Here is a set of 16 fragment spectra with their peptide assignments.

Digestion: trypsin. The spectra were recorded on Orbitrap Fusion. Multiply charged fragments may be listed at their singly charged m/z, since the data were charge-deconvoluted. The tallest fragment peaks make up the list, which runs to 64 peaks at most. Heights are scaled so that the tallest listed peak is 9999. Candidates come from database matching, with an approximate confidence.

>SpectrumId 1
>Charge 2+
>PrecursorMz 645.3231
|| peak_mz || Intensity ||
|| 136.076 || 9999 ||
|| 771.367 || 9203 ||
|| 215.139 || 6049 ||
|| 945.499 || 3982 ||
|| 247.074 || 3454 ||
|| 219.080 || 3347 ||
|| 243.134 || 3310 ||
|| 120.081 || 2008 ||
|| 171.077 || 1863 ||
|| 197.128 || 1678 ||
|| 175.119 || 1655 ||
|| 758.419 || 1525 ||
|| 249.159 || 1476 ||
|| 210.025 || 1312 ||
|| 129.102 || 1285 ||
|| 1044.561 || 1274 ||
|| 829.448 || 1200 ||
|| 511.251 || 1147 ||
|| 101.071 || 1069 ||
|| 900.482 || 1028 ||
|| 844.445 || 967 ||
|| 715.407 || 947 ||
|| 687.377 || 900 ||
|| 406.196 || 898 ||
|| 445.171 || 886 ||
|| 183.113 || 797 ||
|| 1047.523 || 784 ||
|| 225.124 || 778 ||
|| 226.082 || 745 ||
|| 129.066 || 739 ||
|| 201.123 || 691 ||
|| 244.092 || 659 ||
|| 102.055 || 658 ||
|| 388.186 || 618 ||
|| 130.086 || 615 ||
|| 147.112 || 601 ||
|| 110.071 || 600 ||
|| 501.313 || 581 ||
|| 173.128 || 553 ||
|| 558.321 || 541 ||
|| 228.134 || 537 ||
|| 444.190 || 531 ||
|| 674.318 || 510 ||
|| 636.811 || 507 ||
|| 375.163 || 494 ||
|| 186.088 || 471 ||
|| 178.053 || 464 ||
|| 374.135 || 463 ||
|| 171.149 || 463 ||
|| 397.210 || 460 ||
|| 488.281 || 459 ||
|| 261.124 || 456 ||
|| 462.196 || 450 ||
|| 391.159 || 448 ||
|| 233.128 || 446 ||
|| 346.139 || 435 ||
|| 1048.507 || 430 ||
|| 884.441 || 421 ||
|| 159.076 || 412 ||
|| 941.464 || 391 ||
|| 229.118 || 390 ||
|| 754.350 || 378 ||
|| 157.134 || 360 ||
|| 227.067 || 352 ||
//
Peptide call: EIYIPYNSYK 99%
Elemental formula: C62H88N12O18 | Monoisotopic mass: 1288.6340 Da
Assignments:
136.076 imm. Y
771.367 y6
215.139 a2
243.134 b2
129.102 y1-H2O
511.251 y4
406.196 b3
1047.523 y8
225.124 b2-H2O
102.055 a1
388.186 b3-H2O
130.086 y1-NH3
147.112 y1
674.318 y5
636.811 parent-NH3²⁺
375.163 internal-PYN
397.210 y3
261.124 internal-PY
462.196 internal-PYNS
233.128 internal-PY-CO
884.441 y7
754.350 y6-NH3

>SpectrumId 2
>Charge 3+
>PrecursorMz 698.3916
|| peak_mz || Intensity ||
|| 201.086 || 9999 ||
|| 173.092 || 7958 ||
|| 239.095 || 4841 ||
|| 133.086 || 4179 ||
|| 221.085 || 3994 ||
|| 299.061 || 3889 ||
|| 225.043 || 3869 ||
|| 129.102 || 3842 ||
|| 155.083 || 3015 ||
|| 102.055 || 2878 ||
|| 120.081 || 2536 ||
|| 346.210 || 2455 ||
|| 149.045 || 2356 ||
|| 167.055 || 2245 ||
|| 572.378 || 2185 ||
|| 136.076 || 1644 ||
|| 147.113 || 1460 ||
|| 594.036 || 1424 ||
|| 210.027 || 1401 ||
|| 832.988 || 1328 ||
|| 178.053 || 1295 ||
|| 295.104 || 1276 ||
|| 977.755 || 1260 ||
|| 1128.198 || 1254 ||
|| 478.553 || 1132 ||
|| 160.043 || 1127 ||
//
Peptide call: AELDPQRLEQELVLLAQK 90%
Elemental formula: C92H157N25O30 | Monoisotopic mass: 2092.1528 Da
Assignments:
201.086 b2
173.092 a2
129.102 y1-H2O
102.055 imm. E
346.210 y3
572.378 y5
147.113 y1
832.988 y14²⁺

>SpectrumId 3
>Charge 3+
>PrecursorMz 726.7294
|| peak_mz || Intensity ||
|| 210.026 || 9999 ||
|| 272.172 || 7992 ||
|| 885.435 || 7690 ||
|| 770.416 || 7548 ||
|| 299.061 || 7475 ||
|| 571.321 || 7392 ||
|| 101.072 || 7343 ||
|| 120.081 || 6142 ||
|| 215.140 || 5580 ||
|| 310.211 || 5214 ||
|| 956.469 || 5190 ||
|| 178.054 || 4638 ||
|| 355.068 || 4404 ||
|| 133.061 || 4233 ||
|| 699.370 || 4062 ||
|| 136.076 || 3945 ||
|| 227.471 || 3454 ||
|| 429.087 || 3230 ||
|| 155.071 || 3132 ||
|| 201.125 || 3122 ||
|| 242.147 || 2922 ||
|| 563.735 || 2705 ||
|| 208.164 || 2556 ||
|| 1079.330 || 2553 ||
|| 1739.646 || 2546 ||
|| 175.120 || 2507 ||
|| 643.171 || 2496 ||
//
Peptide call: LTISPDLLQQLADAQGELPR 90%
Elemental formula: C95H160N26O32 | Monoisotopic mass: 2177.1692 Da
Assignments:
272.172 y2
885.435 y8
770.416 y7
571.321 y5
101.072 imm. Q
215.140 b2
310.211 b3-H2O
956.469 y9
699.370 y6
201.125 internal-IS
175.120 y1

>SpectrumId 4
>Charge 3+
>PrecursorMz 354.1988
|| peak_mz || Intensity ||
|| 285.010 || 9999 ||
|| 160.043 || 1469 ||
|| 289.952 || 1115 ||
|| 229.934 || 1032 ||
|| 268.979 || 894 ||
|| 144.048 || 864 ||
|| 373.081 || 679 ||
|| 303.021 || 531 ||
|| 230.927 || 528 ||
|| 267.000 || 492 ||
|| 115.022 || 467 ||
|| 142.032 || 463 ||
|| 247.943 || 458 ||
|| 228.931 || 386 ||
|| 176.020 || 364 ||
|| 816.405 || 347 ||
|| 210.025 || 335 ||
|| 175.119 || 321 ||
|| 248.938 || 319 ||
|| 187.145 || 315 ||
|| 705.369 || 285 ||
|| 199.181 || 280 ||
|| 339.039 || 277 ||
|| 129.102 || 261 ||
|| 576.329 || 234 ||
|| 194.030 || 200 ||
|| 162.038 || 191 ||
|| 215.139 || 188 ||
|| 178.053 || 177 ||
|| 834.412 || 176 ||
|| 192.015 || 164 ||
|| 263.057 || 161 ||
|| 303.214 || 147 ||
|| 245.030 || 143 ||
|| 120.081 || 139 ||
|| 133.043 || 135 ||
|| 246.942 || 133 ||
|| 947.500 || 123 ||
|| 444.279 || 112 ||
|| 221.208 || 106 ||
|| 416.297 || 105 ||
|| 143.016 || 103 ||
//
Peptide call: LLEEC[Carbamidomethyl]LKR 90%
Elemental formula: C45H81N13O14S | Monoisotopic mass: 1059.5747 Da
Assignments:
816.405 y6-H2O
175.119 y1
705.369 y5
199.181 a2
576.329 y4
834.412 y6
303.214 y2
133.043 imm. C(cam)
947.500 y7
416.297 y3

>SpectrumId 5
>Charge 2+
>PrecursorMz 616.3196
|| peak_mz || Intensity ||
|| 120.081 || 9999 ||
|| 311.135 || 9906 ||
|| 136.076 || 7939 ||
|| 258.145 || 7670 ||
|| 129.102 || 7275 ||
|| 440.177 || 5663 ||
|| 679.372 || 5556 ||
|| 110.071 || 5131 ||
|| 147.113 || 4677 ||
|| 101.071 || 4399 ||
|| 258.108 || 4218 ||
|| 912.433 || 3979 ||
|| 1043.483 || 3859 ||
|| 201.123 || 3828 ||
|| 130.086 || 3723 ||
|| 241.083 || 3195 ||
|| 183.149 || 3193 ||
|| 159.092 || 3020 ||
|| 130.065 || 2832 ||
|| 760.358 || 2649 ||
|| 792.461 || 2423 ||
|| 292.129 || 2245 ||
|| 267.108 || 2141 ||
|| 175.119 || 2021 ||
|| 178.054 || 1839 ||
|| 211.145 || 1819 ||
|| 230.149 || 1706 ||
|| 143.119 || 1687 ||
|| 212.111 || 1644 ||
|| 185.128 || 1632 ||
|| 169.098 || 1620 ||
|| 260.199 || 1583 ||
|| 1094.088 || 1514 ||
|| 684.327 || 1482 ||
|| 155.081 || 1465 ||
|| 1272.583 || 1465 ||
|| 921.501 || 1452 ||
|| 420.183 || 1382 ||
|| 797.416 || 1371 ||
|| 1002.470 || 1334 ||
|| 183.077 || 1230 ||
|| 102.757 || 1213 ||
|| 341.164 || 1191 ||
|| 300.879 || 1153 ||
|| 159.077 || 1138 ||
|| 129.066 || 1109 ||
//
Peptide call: [Gln->pyro-Glu]-QAQELYQQLK 99%
Elemental formula: C55H86N14O18 | Monoisotopic mass: 1230.6245 Da
Assignments:
311.135 b3
136.076 imm. Y
129.102 y1-H2O
440.177 b4
679.372 y5
147.113 y1
101.071 imm. Q
130.086 y1-NH3
792.461 y6
260.199 y2
155.081 a2
921.501 y7
183.077 b2

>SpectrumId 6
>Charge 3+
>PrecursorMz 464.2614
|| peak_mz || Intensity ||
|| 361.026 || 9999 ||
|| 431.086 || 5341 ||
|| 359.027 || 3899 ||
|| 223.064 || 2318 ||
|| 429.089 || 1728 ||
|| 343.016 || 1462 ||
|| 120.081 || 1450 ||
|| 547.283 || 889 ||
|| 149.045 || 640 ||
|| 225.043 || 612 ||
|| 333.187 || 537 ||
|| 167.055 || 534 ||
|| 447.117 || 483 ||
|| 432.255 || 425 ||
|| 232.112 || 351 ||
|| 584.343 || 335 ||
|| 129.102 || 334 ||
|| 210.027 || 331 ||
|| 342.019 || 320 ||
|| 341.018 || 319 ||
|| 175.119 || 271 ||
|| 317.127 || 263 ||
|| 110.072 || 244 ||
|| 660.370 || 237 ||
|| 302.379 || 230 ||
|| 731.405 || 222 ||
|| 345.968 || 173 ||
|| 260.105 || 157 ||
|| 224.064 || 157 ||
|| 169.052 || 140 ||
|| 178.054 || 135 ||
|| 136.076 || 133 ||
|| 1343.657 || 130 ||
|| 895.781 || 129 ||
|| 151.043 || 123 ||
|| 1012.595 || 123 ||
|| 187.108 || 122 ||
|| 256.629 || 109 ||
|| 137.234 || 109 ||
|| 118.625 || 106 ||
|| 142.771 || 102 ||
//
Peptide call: KVGDLAFLDVTGR 90%
Elemental formula: C62H103N17O19 | Monoisotopic mass: 1389.7616 Da
Assignments:
120.081 imm. F
547.283 y5
333.187 y3
432.255 y4
584.343 b6
175.119 y1
660.370 y6
731.405 b7

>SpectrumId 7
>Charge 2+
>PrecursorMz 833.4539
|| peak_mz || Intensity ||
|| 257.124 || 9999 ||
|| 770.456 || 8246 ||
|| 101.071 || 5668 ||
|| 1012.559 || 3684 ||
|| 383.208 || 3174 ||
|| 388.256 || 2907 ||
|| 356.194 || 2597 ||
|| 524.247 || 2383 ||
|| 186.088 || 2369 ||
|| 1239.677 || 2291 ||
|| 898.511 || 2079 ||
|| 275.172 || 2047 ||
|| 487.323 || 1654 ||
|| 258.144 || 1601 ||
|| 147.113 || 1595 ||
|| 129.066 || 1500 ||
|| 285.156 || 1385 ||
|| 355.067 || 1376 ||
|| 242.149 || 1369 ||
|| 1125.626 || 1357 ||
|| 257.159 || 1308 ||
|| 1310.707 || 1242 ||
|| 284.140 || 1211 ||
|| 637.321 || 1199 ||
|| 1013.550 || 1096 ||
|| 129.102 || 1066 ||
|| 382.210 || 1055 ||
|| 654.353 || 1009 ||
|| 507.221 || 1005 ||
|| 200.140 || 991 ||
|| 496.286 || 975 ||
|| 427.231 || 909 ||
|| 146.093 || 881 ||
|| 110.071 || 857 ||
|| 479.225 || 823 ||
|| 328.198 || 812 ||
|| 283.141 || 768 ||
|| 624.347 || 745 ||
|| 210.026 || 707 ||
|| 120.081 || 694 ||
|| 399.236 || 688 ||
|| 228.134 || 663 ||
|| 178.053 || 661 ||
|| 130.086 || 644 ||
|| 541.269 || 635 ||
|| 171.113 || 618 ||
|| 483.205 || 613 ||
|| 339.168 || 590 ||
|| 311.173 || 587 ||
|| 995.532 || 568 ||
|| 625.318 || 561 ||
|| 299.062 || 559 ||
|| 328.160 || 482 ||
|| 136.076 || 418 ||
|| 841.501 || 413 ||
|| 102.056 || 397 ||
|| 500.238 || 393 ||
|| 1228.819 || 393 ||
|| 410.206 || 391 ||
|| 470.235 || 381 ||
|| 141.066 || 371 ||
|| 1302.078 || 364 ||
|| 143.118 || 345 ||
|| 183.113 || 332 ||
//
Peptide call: AGQVANINGAPWVIQK 99%
Elemental formula: C75H120N22O21 | Monoisotopic mass: 1664.8998 Da
Assignments:
257.124 b3
770.456 y6
101.071 a2
1012.559 y9
383.208 internal-PWV
388.256 y3
356.194 b4
524.247 b6-NH3
186.088 internal-GQ
1239.677 y11
898.511 y8
275.172 y2
487.323 y4
258.144 y2-NH3
147.113 y1
129.066 b2
285.156 internal-GQV
242.149 internal-IQ
1125.626 y10
257.159 y2-H2O
1310.707 y12
284.140 internal-PW
637.321 b7-NH3
129.102 y1-H2O
654.353 b7
200.140 internal-QV-CO
427.231 b5
328.198 a4
624.347 internal-PWVIQ
399.236 a5
228.134 internal-QV
130.086 y1-NH3
541.269 b6
171.113 internal-VA
339.168 b4-NH3
995.532 y9-NH3
841.501 y7
410.206 b5-NH3
143.118 internal-VA-CO

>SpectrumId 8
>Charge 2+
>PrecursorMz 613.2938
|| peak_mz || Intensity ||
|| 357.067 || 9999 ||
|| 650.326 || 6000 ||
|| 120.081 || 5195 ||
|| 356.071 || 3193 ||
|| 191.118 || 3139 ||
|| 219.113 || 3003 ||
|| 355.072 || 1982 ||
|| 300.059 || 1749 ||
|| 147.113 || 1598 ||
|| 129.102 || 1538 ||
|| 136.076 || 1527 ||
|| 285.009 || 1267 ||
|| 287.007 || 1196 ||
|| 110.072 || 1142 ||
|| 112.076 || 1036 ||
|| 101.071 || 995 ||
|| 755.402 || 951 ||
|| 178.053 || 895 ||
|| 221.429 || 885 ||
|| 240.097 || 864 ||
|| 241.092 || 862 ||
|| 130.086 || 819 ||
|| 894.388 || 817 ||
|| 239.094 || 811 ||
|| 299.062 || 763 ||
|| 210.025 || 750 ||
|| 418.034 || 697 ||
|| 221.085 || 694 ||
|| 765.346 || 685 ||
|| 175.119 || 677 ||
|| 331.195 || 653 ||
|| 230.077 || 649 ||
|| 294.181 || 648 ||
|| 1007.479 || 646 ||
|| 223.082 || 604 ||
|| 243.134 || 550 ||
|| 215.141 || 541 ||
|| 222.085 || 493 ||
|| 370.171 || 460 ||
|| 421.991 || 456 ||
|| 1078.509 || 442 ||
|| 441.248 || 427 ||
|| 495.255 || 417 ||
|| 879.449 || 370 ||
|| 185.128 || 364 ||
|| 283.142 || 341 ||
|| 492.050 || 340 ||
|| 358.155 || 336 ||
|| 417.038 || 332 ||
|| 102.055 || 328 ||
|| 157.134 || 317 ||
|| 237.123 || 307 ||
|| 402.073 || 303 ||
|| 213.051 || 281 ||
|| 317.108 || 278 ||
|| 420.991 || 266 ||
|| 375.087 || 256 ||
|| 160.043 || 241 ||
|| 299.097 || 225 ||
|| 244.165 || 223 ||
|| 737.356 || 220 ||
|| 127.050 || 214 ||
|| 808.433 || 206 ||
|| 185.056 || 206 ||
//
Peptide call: FALEDPSYGAR 98%
Elemental formula: C55H80N14O18 | Monoisotopic mass: 1224.5775 Da
Assignments:
650.326 y6
120.081 imm. F
191.118 a2
219.113 b2
136.076 imm. Y
894.388 y8
765.346 y7
175.119 y1
1007.479 y9
1078.509 y10
102.055 imm. E

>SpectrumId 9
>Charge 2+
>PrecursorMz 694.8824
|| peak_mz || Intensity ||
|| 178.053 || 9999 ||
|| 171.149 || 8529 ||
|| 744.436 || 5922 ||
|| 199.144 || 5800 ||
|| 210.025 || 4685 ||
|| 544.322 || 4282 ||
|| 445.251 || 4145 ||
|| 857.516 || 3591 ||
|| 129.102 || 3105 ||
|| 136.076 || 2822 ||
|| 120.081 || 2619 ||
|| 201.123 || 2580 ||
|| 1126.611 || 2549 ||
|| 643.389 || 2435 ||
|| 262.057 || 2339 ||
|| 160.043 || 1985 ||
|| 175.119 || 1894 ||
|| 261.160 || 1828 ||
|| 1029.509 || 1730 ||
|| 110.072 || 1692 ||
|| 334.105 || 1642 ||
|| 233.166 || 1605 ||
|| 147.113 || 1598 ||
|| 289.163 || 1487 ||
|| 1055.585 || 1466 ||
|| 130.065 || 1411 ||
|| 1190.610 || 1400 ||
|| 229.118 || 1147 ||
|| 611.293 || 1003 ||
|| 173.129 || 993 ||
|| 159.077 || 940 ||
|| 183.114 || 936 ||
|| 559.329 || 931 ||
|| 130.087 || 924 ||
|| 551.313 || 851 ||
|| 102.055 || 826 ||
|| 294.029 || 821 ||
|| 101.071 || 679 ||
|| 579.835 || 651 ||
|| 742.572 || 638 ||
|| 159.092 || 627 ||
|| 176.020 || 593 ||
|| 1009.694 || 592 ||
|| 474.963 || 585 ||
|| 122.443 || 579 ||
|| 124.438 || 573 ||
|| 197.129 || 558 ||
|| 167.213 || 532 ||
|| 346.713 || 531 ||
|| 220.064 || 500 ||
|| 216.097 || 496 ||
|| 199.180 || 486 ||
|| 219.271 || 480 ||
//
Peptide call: VVADM[Oxidation]LTVVGVNR 99%
Elemental formula: C59H105N17O19S | Monoisotopic mass: 1387.7493 Da
Assignments:
171.149 a2
744.436 y7
199.144 b2
544.322 y5
445.251 y4
857.516 y8
643.389 y6
175.119 y1
334.105 internal-ADM[Oxidation]
289.163 y2
1055.585 y10-CH4SO
1190.610 y11

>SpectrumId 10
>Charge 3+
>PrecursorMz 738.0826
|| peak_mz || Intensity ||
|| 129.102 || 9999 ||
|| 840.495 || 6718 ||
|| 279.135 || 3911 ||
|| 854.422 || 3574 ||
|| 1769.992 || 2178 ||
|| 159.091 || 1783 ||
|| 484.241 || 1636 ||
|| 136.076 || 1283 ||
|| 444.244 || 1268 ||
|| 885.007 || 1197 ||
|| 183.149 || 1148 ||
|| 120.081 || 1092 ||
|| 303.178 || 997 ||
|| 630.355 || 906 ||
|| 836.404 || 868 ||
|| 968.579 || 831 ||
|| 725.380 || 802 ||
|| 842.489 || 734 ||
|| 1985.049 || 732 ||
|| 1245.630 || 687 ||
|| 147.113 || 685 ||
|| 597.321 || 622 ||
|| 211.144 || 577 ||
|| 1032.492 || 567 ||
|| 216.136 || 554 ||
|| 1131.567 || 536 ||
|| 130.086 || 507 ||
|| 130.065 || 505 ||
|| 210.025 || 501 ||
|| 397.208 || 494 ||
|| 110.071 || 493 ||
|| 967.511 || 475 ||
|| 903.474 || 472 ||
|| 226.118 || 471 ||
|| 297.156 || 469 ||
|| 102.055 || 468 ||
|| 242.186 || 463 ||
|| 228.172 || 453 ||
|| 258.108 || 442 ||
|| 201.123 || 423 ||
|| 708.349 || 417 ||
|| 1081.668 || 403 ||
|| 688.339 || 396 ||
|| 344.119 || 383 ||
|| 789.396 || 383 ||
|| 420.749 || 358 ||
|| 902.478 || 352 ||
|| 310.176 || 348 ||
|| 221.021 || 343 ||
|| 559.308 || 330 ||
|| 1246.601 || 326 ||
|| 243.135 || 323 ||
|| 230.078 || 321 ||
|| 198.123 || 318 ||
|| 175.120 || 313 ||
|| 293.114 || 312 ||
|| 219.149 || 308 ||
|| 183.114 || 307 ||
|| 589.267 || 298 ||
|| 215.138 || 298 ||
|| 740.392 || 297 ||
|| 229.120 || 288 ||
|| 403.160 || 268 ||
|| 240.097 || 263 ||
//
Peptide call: KVTDPQAYEVLKPIVVEQR 99%
Elemental formula: C100H166N26O30 | Monoisotopic mass: 2211.2263 Da
Assignments:
840.495 y7
136.076 imm. Y
444.244 b4
885.007 y15²⁺
303.178 y2
630.355 y5
968.579 y8
1985.049 y17
211.144 b2-NH3
1032.492 b9
1131.567 b10
903.474 b8
297.156 internal-PQA
102.055 imm. E
228.172 b2
1081.668 y9
420.749 y7²⁺
175.120 y1
740.392 b7

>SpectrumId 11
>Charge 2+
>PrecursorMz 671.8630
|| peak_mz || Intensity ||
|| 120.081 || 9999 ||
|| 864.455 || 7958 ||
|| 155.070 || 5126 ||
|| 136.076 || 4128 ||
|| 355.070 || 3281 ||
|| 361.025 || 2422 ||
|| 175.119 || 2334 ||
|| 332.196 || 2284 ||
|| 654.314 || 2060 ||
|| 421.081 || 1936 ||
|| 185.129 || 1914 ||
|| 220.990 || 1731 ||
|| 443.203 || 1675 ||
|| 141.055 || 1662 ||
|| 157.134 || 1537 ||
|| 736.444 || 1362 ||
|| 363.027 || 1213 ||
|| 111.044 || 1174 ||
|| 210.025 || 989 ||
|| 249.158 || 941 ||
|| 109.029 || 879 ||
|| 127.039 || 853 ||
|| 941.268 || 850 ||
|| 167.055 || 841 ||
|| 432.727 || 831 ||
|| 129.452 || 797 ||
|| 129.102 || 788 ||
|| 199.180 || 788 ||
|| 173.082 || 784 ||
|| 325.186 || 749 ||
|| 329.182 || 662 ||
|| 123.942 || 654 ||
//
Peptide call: LAFFPLSAASYR 90%
Elemental formula: C65H95N15O16 | Monoisotopic mass: 1341.7081 Da
Assignments:
120.081 imm. F
864.455 y8
136.076 imm. Y
175.119 y1
332.196 b3
654.314 y6
185.129 b2
157.134 a2
432.727 y8²⁺

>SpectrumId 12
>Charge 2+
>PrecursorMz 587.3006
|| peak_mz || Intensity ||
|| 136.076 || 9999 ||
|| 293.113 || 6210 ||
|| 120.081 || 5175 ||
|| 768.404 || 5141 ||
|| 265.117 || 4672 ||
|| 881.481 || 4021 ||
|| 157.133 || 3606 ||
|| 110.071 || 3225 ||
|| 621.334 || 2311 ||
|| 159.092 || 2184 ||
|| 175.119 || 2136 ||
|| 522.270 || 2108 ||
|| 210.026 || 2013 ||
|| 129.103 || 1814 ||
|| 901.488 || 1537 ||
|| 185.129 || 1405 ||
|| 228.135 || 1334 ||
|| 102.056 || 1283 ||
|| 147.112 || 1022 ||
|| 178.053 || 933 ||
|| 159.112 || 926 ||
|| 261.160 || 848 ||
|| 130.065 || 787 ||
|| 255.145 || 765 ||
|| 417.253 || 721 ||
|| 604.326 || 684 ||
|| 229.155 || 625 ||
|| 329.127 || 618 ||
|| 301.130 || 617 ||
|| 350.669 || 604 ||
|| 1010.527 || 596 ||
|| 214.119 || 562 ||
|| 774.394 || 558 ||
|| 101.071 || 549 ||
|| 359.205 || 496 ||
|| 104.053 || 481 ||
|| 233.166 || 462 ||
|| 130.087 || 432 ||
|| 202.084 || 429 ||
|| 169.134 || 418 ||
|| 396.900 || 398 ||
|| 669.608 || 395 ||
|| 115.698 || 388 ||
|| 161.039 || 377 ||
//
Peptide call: YEIFVYSPR 99%
Elemental formula: C57H80N12O15 | Monoisotopic mass: 1172.5866 Da
Assignments:
136.076 imm. Y
293.113 b2
120.081 imm. F
768.404 y6
265.117 a2
881.481 y7
621.334 y5
175.119 y1
522.270 y4
102.056 imm. E
261.160 internal-IF
255.145 y2-NH3
1010.527 y8
359.205 y3
233.166 internal-IF-CO

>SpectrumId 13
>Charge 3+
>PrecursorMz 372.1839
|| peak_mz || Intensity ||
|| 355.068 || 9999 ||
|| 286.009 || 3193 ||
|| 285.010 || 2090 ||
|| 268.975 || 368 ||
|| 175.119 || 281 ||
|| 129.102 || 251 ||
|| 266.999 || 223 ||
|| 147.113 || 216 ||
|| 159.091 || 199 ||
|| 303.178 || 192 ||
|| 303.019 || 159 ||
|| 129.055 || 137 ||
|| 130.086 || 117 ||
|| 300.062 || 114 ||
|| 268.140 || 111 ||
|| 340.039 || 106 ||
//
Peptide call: ERPQDWQR 90%
Elemental formula: C47H71N17O15 | Monoisotopic mass: 1113.5316 Da
Assignments:
175.119 y1
159.091 imm. W
303.178 y2
268.140 b2-H2O

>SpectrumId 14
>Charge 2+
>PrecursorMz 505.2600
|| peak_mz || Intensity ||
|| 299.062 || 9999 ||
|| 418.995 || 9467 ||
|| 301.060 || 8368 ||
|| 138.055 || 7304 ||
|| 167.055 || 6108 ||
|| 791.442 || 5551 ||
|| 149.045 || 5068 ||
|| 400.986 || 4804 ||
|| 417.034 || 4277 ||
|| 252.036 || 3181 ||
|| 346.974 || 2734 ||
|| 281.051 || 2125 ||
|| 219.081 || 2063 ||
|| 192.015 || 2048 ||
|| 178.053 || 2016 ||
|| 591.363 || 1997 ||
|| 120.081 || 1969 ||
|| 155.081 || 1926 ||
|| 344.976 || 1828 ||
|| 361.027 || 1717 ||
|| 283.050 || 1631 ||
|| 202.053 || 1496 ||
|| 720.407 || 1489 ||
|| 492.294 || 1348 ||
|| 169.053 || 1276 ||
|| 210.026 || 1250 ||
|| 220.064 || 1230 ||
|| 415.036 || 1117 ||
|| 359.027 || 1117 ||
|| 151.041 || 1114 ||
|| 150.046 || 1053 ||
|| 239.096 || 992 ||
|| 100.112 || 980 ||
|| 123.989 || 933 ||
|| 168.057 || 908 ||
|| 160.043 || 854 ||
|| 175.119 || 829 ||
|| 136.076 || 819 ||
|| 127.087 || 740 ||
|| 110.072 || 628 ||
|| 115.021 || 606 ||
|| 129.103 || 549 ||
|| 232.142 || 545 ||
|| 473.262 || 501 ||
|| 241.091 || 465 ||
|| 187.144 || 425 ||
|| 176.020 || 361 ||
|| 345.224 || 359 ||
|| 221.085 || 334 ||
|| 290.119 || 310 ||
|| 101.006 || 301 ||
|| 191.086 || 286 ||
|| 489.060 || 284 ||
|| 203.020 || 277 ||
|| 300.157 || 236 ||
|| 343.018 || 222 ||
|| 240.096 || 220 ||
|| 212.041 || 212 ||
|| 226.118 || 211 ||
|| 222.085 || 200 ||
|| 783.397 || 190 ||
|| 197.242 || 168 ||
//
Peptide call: AM[Oxidation]AEVFIGR 90%
Elemental formula: C44H72N12O13S | Monoisotopic mass: 1008.5063 Da
Assignments:
791.442 y7
219.081 b2
591.363 y5
120.081 imm. F
155.081 b2-CH4SO
720.407 y6
492.294 y4
175.119 y1
232.142 y2
473.262 parent-CH4SO²⁺
345.224 y3
290.119 b3
191.086 a2
226.118 b3-CH4SO

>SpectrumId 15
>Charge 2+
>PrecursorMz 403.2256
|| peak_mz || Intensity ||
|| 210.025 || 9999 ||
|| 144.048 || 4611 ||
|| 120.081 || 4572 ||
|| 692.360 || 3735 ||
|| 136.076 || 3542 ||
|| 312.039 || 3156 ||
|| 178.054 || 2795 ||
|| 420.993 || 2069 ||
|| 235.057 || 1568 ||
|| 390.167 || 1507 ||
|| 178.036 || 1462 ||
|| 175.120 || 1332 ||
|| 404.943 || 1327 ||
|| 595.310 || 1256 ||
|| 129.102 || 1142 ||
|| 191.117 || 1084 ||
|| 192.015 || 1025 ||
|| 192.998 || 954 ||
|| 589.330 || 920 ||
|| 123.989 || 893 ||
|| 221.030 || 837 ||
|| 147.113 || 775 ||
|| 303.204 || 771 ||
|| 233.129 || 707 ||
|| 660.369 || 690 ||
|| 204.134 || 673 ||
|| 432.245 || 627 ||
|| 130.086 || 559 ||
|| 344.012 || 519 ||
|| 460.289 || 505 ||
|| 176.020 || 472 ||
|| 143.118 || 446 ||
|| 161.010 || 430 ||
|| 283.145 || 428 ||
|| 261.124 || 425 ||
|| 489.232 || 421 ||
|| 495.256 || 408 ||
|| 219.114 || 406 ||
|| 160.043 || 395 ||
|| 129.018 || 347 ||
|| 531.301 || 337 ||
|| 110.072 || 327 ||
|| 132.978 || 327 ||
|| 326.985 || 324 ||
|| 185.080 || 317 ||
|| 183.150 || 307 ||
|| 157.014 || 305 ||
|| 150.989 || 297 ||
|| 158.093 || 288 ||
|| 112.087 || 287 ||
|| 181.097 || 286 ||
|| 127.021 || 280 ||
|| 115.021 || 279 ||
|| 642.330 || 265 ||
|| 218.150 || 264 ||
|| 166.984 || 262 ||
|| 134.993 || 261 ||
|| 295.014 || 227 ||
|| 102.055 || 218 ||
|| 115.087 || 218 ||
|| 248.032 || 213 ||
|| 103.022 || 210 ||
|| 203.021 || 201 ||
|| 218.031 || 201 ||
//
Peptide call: IPYEVGK 99%
Elemental formula: C38H60N8O11 | Monoisotopic mass: 804.4382 Da
Assignments:
692.360 y6
136.076 imm. Y
595.310 y5
129.102 y1-H2O
147.113 y1
303.204 y3
204.134 y2
432.245 y4
130.086 y1-NH3
183.150 a2
102.055 imm. E

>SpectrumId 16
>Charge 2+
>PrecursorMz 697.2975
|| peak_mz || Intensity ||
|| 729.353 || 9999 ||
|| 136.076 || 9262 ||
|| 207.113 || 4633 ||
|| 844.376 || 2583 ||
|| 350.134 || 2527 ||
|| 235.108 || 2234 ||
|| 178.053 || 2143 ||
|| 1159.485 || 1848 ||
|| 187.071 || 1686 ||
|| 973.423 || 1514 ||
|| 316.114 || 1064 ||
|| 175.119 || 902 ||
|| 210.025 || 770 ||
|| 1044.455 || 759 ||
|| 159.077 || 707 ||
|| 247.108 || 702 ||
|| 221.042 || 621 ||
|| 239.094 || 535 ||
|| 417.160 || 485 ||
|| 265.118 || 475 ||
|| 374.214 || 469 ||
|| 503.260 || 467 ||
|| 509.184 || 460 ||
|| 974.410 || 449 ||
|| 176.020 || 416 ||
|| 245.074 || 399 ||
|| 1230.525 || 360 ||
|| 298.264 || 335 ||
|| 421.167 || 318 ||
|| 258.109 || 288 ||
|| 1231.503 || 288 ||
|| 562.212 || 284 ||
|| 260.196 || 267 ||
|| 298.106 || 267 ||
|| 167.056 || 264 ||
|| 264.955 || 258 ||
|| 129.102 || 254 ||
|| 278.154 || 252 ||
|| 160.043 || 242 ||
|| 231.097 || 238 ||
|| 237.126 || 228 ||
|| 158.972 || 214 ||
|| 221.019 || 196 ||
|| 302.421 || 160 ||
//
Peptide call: YADAEDPEEQAR 99%
Elemental formula: C57H84N16O25 | Monoisotopic mass: 1392.5794 Da
Assignments:
729.353 y6
136.076 imm. Y
207.113 a2
844.376 y7
350.134 b3
235.108 b2
1159.485 y10
187.071 internal-AD
973.423 y8
316.114 internal-DAE
175.119 y1
1044.455 y9
159.077 internal-AD-CO
374.214 y3
503.260 y4
245.074 internal-ED
1230.525 y11
421.167 b4
258.109 internal-EQ
298.106 internal-DAE-H2O